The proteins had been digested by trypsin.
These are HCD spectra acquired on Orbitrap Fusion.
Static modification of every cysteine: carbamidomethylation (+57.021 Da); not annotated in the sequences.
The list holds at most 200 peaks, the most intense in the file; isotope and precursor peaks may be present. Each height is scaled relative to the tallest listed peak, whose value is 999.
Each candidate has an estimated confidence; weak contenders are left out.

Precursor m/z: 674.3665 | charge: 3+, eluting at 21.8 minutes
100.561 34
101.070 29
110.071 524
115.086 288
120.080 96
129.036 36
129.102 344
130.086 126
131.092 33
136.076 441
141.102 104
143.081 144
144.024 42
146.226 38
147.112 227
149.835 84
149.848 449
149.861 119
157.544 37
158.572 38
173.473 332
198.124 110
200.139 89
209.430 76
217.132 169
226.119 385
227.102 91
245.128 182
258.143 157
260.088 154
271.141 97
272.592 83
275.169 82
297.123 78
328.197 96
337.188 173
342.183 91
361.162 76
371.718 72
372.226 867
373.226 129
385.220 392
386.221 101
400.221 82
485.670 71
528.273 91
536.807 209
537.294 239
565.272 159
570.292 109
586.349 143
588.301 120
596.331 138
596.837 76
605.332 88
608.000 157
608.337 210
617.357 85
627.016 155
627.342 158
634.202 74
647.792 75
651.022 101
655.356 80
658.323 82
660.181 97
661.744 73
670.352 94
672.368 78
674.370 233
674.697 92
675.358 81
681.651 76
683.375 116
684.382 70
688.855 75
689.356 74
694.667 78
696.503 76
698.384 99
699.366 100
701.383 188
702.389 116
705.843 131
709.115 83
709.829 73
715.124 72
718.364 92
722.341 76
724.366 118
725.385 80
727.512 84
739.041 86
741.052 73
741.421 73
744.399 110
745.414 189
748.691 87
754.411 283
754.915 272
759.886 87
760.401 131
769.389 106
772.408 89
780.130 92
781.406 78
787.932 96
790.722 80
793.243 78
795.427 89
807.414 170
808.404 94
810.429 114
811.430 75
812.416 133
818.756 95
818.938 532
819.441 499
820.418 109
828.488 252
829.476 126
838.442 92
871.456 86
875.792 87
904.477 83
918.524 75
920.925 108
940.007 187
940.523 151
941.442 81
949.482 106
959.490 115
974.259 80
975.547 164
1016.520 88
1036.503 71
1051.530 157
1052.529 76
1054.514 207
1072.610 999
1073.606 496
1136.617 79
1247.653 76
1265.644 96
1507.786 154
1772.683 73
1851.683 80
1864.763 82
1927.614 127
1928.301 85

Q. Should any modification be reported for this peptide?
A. Yes. To report: a diglycine remnant of ubiquitin on K3.

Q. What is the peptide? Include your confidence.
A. AAK[GG]EANIHPFIETLPQK
Confidence: 99%

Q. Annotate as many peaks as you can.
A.
m/z 1072.610: y9
m/z 372.226: y3
m/z 818.938: y14++
m/z 110.071: H immonium
m/z 819.441: y14++ iso1
m/z 1073.606: y9 iso1
m/z 385.220: b3
m/z 226.119: internal-PQ
m/z 129.102: y1-H2O
m/z 115.086: a2
m/z 754.411: y13++
m/z 754.915: y13++ iso1
m/z 828.488: y7
m/z 147.112: y1
m/z 536.807: y9++
m/z 745.414: y13-H2O++
m/z 701.383: internal-PFIETL
m/z 940.007: y15++
m/z 245.128: internal-PF
m/z 217.132: internal-PF-CO
m/z 975.547: y8
m/z 258.143: y2-NH3
m/z 143.081: b2
m/z 586.349: y5
m/z 596.331: y10-H2O++
m/z 812.416: b7
m/z 373.226: y3 iso1
m/z 130.086: y1-NH3
m/z 588.301: b10-H2O++
m/z 702.389: internal-PFIETL iso1
m/z 810.429: y14-NH3++
m/z 198.124: internal-PQ-CO
m/z 949.482: b8
m/z 386.221: b3 iso1
m/z 698.384: y6-NH3
m/z 120.080: F immonium
m/z 718.364: b12++
m/z 605.332: y10++
m/z 759.886: b13-H2O++
m/z 275.169: y2
m/z 596.837: y10-H2O++ iso1
m/z 101.070: Q immonium

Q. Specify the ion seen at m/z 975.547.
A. Ion y8 is the peak at m/z 975.547: the last 8 residues (FIETLPQK), charge 1+.

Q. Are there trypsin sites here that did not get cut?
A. None present.

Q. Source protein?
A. Phosphatidylcholine translocator ABCB4 (Abcb4, P21440), residues 1144 to 1160.